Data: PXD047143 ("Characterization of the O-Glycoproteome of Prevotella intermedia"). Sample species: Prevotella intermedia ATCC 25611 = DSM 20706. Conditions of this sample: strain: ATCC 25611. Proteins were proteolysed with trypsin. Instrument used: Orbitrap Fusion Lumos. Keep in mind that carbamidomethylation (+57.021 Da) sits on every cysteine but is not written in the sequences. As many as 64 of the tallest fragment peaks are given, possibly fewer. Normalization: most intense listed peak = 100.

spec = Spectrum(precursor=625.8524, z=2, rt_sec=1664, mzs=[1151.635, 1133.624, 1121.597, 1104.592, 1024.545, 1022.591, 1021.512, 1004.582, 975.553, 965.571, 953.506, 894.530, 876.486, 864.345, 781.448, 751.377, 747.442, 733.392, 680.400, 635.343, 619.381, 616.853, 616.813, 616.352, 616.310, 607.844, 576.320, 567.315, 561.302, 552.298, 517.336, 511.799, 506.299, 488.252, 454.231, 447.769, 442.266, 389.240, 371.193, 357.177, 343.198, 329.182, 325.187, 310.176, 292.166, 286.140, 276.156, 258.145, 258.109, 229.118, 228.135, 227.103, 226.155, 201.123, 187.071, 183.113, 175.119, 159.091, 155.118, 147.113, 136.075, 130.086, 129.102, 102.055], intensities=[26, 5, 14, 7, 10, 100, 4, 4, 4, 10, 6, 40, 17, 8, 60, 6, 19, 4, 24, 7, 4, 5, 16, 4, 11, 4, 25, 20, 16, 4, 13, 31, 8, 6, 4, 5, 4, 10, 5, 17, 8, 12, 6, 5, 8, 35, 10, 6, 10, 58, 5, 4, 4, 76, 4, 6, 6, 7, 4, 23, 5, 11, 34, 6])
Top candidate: VEGALTYKIEK (prob. 99%)
PTMs: none | Elemental formula: C57H95N13O18 | Calculated mass: 1249.6918 Da | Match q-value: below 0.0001 | Precursor neutral mass: 1249.690 Da | Order not fixed by the main ion series: none
Peak assignments: 147.11 is y1; 276.16 is y2; 389.24 is y3; 517.34 is y4; 680.40 is y5; 781.45 is y6; 894.53 is y7; 447.77 is y7(2+); 965.57 is y8; 1022.59 is y9; 511.80 is y9(2+); 1151.64 is y10; 576.32 is y10(2+); 229.12 is b2; 286.14 is b3; 357.18 is b4; 975.55 is b9; 1104.59 is b10; 129.10 is y1-H2O; 130.09 is y1-NH3; 1004.58 is y9-H2O; 1133.62 is y10-H2O; 567.32 is y10-H2O(2+); 201.12 is a2; 258.15 is a3; 329.18 is a4; 616.85 is parent-H2O(2+); 187.07 is internal EG; 258.11 is internal EGA; 292.17 is internal YK; 343.20 is internal GALT; 371.19 is internal EGAL; 506.30 is internal LTYK; 102.06 is imm E; 136.08 is imm Y